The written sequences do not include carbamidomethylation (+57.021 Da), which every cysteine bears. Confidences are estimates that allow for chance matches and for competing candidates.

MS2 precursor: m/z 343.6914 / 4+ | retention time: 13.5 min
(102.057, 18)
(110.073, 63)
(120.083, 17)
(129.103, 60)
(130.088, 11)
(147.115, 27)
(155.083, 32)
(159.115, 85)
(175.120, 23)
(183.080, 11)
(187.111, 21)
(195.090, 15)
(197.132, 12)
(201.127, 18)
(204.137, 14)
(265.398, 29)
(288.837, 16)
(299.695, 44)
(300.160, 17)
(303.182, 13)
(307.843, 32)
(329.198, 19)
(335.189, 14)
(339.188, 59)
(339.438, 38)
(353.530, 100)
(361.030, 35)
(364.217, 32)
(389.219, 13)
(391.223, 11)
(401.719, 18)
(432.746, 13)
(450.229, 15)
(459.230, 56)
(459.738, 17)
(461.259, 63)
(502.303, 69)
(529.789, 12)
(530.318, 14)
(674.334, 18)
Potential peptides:
- EALHGHELRPGR (prob. 0.99)
Modifications: none
Calculated mass: 1370.7167 Da
Share of listed intensity explained: 53%
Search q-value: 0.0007
Annotated peaks:
- 175.120: y1
- 329.198: y3
- 299.695: y5²⁺
- 364.217: y6²⁺
- 432.746: y7²⁺
- 288.837: y7³⁺
- 461.259: y8²⁺
- 307.843: y8³⁺
- 529.789: y9²⁺
- 353.530: y9³⁺
- 265.398: y9⁴⁺
- 391.223: y10³⁺
- 183.080: b2-H2O
- 102.057: a1
- 339.188: p-H2O⁴⁺
- 339.438: p-NH3⁴⁺
- 155.083: int(PG)
- 195.090: int(HG)
- 110.073: immonium H

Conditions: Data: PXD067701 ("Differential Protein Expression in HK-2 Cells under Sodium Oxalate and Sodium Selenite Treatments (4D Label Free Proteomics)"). Source organism: Homo sapiens. Enzyme: trypsin. The instrument was Q Exactive, and the fragmentation method was HCD.